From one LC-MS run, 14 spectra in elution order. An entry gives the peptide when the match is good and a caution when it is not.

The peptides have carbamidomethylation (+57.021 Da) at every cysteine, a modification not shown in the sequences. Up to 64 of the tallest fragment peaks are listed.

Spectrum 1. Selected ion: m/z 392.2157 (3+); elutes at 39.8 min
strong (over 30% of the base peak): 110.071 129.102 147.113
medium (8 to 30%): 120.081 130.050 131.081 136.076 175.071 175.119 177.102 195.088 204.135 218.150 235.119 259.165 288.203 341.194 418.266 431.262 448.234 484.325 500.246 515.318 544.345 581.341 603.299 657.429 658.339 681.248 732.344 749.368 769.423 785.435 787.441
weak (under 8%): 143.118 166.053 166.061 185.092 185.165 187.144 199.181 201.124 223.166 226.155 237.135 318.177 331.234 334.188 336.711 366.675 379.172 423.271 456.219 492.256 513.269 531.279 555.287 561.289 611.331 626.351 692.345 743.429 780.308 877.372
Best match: DSTKVEPSLAK
Assignment confidence: strong
Lower-ranked matches: nothing close
PTMs: none
Molecular formula: C50H87N13O19
Precursor error: +1.0 ppm
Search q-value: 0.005
Stretches of unproven order: D1-K4
Peaks accounted for: y1 147.11, y2 218.15, y3 331.23, y4 418.27, y5 515.32, y7 743.43, b5 531.28, y1-H2O 129.10, y2-NH3 201.12, y6-H2O 626.35, b5-H2O 513.27, a2 175.07

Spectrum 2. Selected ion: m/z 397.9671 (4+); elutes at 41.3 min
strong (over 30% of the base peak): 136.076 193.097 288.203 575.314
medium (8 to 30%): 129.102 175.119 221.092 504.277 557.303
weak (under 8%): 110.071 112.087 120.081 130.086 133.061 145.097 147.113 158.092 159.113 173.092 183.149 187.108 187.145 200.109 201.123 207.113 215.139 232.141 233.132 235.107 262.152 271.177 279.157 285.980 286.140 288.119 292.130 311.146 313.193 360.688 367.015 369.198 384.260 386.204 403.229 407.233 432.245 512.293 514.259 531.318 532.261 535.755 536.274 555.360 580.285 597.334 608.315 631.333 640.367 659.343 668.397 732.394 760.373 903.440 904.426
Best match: KVGVVTTGSEVYHGR
Assignment confidence: very strong
Lower-ranked matches: nothing close
PTMs: none
Molecular formula: C69H113N21O22
Precursor error: +1.5 ppm
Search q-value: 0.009
Stretches of unproven order: K1-V4, V5-T7, G8-S9
Peaks accounted for: y1 175.12, y2 232.14, y3 369.20, y4 532.26, y5 631.33, y6 760.37, y8 904.43, b4 384.26, y1-NH3 158.09, b7-NH3 668.40, imm(H) 110.07, imm(R-NH3) 112.09, imm(Y) 136.08

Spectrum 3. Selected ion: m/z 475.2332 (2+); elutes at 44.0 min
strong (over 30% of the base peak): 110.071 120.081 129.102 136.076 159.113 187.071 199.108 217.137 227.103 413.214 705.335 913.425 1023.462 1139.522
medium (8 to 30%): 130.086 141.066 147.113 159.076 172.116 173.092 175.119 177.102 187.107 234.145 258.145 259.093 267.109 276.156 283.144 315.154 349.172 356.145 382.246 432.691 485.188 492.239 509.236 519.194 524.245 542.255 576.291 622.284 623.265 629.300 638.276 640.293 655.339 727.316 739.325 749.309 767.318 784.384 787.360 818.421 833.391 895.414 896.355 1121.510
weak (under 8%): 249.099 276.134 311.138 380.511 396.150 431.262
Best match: MIEQCLR
Assignment confidence: strong
Lower-ranked matches: nothing close
PTMs: only the fixed ones
Molecular formula: C38H68N12O12S2
Precursor error: -0.3 ppm
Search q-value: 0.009
Stretches of unproven order: Q4-L6
Peaks accounted for: y1 175.12, y4 576.29, y5 705.34, y6 818.42, a2 217.14
Likely interfering peptide: ADVPEEELEHEK (3+, m/z 475.56): y1 147.11, b2 187.07, y2 276.16, y3 413.21, y4 542.26, y5 655.34, y6 784.38, y7 913.43, y9 1139.52

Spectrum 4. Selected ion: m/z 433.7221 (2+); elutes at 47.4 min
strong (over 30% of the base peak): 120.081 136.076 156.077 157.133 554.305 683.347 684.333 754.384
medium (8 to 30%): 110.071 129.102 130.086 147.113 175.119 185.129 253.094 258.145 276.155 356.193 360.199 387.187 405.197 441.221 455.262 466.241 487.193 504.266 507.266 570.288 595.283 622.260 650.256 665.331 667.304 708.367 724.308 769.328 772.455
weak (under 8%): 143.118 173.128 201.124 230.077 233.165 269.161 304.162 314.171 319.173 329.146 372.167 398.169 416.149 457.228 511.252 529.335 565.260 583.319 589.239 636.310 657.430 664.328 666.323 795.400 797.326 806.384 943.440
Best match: ASLEFGSR
Assignment confidence: strong
Lower-ranked matches: nothing close
PTMs: none
Molecular formula: C37H59N11O13
Precursor error: +0.3 ppm
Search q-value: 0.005
Stretches of unproven order: G6-S7
Peaks accounted for: y1 175.12, y3 319.17, y4 466.24, y5 595.28, y6 708.37, y7 795.40, imm(F) 120.08
Likely interfering peptide: AYHDYFVEEK (3+, m/z 434.20): y1 147.11, y2 276.16, b3 372.17, y3 405.20, b4 487.19, y4 504.27, b5 650.26, b6 797.33

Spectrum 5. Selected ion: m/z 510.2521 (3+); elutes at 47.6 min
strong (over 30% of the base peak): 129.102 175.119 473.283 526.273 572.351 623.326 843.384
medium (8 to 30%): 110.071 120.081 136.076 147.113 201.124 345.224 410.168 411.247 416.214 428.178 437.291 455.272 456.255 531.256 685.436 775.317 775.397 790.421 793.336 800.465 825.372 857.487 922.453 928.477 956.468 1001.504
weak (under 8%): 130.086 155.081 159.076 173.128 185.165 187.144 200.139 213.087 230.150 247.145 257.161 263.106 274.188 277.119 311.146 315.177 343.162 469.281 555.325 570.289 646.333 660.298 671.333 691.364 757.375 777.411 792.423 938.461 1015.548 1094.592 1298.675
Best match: EGSKFEDLPDVHR
Assignment confidence: strong
Lower-ranked matches: nothing close
PTMs: none
Molecular formula: C66H101N19O23
Precursor error: +1.8 ppm
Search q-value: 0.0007
Stretches of unproven order: E1-D7, V11-H12
Peaks accounted for: y1 175.12, y3 411.25, y4 526.27, y5 623.33, b7 793.34, b5-H2O 531.26, b6-H2O 660.30, a2 159.08, imm(H) 110.07, imm(F) 120.08
Likely interfering peptide: TKGEPGTGDIVQAVR (3+, m/z 509.94): b2 230.15, y2 274.19, y3 345.22, b4 416.21, y4 473.28, b6 570.29, y5 572.35, b7 671.33, y6 685.44, y7 800.47, b9 843.38, y8 857.49, b10 956.47, y10 1015.55, y13 1298.68

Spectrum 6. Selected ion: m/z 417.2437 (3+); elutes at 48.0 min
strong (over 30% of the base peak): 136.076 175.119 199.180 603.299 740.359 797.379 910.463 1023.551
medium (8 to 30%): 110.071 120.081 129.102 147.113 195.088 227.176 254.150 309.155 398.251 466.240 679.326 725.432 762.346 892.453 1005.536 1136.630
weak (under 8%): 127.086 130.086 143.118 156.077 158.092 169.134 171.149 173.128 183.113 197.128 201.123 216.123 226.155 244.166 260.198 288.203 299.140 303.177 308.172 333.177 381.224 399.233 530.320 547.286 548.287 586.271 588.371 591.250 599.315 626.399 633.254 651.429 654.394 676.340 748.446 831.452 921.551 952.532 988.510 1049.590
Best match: LLILGHHYQR
Assignment confidence: very strong
Lower-ranked matches: nothing close
PTMs: none
Molecular formula: C58H92N18O13
Precursor error: +0.1 ppm
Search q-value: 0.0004
Stretches of unproven order: none
Peaks accounted for: y1 175.12, y2 303.18, y3 466.24, y4 603.30, y5 740.36, y6 797.38, y7 910.46, y8 1023.55, y9 1136.63, b2 227.18, y1-NH3 158.09, y4-NH3 586.27, a2 199.18, internal-GH 195.09, internal-LGH 308.17, imm(H) 110.07, imm(Y) 136.08

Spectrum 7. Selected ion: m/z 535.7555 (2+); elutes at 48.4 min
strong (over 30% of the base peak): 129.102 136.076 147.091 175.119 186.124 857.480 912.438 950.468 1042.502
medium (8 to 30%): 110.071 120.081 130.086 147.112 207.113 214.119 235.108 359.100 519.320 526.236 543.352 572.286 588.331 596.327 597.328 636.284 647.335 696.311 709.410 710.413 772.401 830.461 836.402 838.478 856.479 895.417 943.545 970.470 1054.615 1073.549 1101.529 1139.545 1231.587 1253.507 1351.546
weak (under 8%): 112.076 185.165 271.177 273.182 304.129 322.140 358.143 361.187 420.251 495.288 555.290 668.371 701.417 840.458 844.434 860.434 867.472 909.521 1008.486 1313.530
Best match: YASLPNM[Oxidation]MK
Assignment confidence: weak
Lower-ranked matches: YASLPNMM[Oxidation]K [weak]
These differ only in where the modification sits.
Peaks accounted for for the first candidate: y1 147.11, y5 636.28, y7 836.40, b2 235.11, b3 322.14, y1-H2O 129.10, y1-NH3 130.09, y5-CH4SO 572.29, y7-CH4SO 772.40, b3-H2O 304.13, a2 207.11, imm(Y) 136.08
Likely interfering peptide: KLEILQAEK (2+, m/z 536.32): y5 588.33, y6 701.42, y7 830.46, y8 943.55

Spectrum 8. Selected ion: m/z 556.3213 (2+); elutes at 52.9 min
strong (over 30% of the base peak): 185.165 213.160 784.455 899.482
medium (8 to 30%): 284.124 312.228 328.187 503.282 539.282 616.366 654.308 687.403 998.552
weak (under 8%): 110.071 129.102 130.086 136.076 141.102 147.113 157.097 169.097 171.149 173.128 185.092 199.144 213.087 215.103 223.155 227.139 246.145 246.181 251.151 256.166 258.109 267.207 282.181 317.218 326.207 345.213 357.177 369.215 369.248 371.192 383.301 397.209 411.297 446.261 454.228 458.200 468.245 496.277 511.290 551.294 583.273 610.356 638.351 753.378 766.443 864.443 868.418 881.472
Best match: IVDPAIGEAVK
Assignment confidence: very strong
Lower-ranked matches: nothing close
PTMs: none
Molecular formula: C50H86N12O16
Precursor error: -0.4 ppm
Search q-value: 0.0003
Stretches of unproven order: none
Peaks accounted for: y1 147.11, y2 246.18, y3 317.22, y4 446.26, y5 503.28, y6 616.37, y7 687.40, y8 784.46, y9 899.48, y10 998.55, b2 213.16, b3 328.19, b5 496.28, y1-H2O 129.10, y1-NH3 130.09, y8-H2O 766.44, y9-H2O 881.47, a2 185.17, internal-PA-CO 141.10, internal-PA 169.10, internal-DP-CO 185.09, internal-DP 213.09, internal-VD 215.10, internal-GEA 258.11, internal-PAI 282.18, internal-DPA 284.12, internal-GEAV 357.18, internal-AIGE 371.19, internal-DPAI 397.21, internal-PAIGE 468.25, internal-PAIGEA 539.28

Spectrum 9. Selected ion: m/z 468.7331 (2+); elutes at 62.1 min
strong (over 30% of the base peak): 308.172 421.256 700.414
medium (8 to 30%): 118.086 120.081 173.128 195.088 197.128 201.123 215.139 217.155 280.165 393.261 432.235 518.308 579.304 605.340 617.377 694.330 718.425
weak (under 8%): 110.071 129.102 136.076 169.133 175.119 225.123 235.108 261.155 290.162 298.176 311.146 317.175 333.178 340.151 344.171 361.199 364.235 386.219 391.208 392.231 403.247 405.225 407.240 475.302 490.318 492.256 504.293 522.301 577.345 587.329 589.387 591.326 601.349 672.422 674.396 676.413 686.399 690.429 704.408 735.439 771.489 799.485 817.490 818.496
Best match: ELDFAWR
Assignment confidence: strong
Lower-ranked matches: nothing close
PTMs: none
Molecular formula: C44H61N11O12
Precursor error: +1.6 ppm
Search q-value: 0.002
Stretches of unproven order: E1-L2
Peaks accounted for: y1 175.12, y2 361.20, y3 432.24, y4 579.30, y5 694.33, y2-NH3 344.17, b2-H2O 225.12, b3-H2O 340.15, a2 215.14, imm(F) 120.08

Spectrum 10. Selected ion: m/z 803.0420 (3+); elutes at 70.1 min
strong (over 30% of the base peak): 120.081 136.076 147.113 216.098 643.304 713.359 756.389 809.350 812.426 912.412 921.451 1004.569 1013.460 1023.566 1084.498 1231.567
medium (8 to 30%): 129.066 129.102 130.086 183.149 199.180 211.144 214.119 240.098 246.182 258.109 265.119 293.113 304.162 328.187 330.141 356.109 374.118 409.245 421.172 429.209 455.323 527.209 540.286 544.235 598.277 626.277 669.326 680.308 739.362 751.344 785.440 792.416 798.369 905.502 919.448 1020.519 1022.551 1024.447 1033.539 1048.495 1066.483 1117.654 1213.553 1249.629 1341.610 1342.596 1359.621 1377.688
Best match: TNNVDVIYEQFATNEEMYVK
Assignment confidence: very strong
Lower-ranked matches: nothing close
PTMs: none
Molecular formula: C106H159N25O37S
Precursor error: -0.3 ppm
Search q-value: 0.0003
Stretches of unproven order: T1-N2
Peaks accounted for: y1 147.11, y2 246.18, y3 409.25, y4 540.29, y5 669.33, y6 798.37, y7 912.41, y8 1013.46, y9 1084.50, y10 1231.57, y11 1359.62, b2 216.10, b3 330.14, b4 429.21, b5 544.24, b6 643.30, b7 756.39, b8 919.45, b9 1048.50, y1-H2O 129.10, y1-NH3 130.09, y9-H2O 1066.48, y10-H2O 1213.55, y11-H2O 1341.61, y11-NH3 1342.60, b5-NH3 527.21, b6-NH3 626.28, b7-NH3 739.36, internal-NV 214.12, internal-EQ-H2O 240.10, internal-EQ 258.11, internal-YE-CO 265.12, internal-YE 293.11, internal-DVI 328.19, internal-YEQ 421.17, imm(F) 120.08, imm(Y) 136.08

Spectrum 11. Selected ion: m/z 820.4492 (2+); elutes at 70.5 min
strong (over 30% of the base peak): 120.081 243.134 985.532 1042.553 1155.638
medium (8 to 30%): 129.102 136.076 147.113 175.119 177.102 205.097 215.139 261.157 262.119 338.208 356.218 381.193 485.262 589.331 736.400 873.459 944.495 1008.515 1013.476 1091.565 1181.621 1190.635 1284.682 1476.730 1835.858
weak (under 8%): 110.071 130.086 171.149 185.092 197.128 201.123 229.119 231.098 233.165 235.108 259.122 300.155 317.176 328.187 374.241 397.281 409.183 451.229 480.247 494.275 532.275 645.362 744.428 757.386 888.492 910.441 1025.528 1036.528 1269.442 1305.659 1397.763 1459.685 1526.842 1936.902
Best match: EILELGPGSVIELDR
Assignment confidence: very strong
Lower-ranked matches: nothing close
PTMs: none
Molecular formula: C72H122N18O25
Precursor error: +0.6 ppm
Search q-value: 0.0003
Stretches of unproven order: E1-I2, P7-S9, E12-D14
Peaks accounted for: y1 175.12, y4 532.28, y5 645.36, y6 744.43, y9 985.53, y10 1042.55, y11 1155.64, y12 1284.68, y13 1397.76, b2 243.13, b3 356.22, b4 485.26, y10-NH3 1025.53, b3-H2O 338.21, a2 215.14, internal-LD-CO 201.12, internal-LD 229.12, internal-ELG 300.16
Likely interfering peptide: GFGFITTEEGNDVFAHFSQINK (3+, m/z 820.06): y1 147.11, b2 205.10, y2 261.16, b3 262.12, y3 374.24, y5 589.33, y6 736.40, y7 873.46, y8 944.50, y9 1091.57, y10 1190.64, y11 1305.66, y13 1476.73, y16 1835.86, y17 1936.90

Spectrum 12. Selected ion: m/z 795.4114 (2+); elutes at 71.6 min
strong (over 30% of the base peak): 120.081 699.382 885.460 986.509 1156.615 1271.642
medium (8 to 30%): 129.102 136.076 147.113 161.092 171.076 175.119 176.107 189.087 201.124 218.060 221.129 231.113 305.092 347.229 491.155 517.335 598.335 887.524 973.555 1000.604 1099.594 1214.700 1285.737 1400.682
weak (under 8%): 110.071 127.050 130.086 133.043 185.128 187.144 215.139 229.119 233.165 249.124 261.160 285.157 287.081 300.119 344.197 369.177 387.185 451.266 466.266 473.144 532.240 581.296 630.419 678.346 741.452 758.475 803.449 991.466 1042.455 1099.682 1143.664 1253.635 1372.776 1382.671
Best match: CGSADVLEQLGISLK
Assignment confidence: very strong
Lower-ranked matches: nothing close
PTMs: only the fixed ones
Molecular formula: C67H116N18O24S
Precursor error: -3.0 ppm
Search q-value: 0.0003
Stretches of unproven order: C1-G2, G11-I12, S13-L14
Peaks accounted for: y1 147.11, y3 347.23, y5 517.34, y6 630.42, y7 758.48, y8 887.52, y9 1000.60, y10 1099.68, y11 1214.70, y12 1285.74, y13 1372.78, b2 218.06, b3 305.09, b5 491.16, y1-H2O 129.10, y1-NH3 130.09, y7-NH3 741.45, b3-H2O 287.08, b5-H2O 473.14, a1 133.04

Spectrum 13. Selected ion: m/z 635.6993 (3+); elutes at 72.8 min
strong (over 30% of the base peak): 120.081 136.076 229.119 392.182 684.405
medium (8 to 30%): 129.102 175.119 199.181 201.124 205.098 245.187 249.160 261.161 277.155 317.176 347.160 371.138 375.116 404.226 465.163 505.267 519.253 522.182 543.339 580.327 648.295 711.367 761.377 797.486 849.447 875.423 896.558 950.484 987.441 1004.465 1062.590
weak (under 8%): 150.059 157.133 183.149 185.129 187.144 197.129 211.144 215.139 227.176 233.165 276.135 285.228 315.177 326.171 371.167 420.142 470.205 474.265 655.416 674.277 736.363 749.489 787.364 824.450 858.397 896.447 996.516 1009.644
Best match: ANPVEGSQIIVIPLGELR
Assignment confidence: strong
Lower-ranked matches: nothing close
PTMs: none
Molecular formula: C85H145N23O26
Precursor error: +1.6 ppm
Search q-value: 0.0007
Stretches of unproven order: A1-I9, P13-L14, G15-L17
Peaks accounted for: y1 175.12, y4 474.27, y6 684.41, y7 797.49, y8 896.56, y9 1009.64, b9 896.45
Likely interfering peptide: EMQVADLIENLEDTQR (3+, m/z 635.31): y3 404.23, y4 519.25, y5 648.30, b6 674.28, y6 761.38, b7 787.36, y7 875.42, y8 1004.47

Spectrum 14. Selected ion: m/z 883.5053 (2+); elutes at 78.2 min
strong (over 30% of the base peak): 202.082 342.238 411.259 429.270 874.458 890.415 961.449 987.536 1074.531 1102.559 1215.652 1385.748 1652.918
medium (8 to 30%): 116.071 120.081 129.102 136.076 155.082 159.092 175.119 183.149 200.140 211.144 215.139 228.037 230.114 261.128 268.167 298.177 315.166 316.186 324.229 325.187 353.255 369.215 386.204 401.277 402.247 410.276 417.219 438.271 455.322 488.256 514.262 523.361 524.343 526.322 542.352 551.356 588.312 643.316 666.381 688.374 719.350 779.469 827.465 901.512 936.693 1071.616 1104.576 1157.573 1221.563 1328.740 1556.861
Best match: IPGLGILDLWTVAGANR
Assignment confidence: very strong
Lower-ranked matches: nothing close
PTMs: none
Molecular formula: C81H132N22O22
Precursor error: +4.2 ppm
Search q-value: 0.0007
Stretches of unproven order: T11-V12, G14-N16
Peaks accounted for: y1 175.12, y4 417.22, y5 488.26, y7 688.37, y8 874.46, y9 987.54, y10 1102.56, y11 1215.65, y12 1328.74, y13 1385.75, y16 1652.92, b2 211.14, b3 268.17, b5 438.27, b6 551.36, b8 779.47, a2 183.15, a5 410.28, a6 523.36, internal-PGLG 325.19, imm(W) 159.09

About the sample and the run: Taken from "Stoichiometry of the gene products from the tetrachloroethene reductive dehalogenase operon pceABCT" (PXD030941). Cell-free extracts and soluble and membrane fractions from cultures grown on H2 with tetrachloroethene were analysed by discovery shotgun proteomics. These runs guided peptide selection for a targeted, heavy-peptide quantification. Digestion of the proteins employed trypsin. Run on Orbitrap Exploris 480.